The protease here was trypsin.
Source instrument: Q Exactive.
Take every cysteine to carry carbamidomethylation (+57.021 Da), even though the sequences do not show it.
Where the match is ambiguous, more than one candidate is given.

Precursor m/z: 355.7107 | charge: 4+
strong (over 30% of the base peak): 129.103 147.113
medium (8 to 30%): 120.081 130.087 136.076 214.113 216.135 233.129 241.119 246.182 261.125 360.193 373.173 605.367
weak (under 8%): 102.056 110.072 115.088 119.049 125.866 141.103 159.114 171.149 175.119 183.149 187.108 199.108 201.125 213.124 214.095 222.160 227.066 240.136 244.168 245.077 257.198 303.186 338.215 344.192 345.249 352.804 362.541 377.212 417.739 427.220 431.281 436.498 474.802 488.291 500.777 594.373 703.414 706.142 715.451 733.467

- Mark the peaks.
  y1+ (147.11) | y2+ (246.18) | y3+ (345.25) | y5+ (605.37) | y5++ (303.19) | y6+ (733.47) | y7++ (431.28) | y8++ (474.80) | b3+ (373.17) | b6++ (344.19) | y1-H2O+ (129.10) | y1-NH3+ (130.09) | b2-H2O+ (240.14) | b2-NH3+ (241.12) | int. PYV (360.19) | int. KPYV (488.29) | Imm-E (102.06) | Imm-Y (136.08)

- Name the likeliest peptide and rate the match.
  * KEDVSKKPYVVK (confidence 99%)

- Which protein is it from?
  60S ribosomal protein L8 (NCU04779, Q7S630), residues 74 to 85.

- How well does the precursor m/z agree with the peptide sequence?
  Compared with the calculated m/z (355.7106), the error amounts to +0.3 ppm.

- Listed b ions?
  b3 and b6.

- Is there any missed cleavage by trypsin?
  The enzyme failed to cut after K1 and K6, giving a count of 2.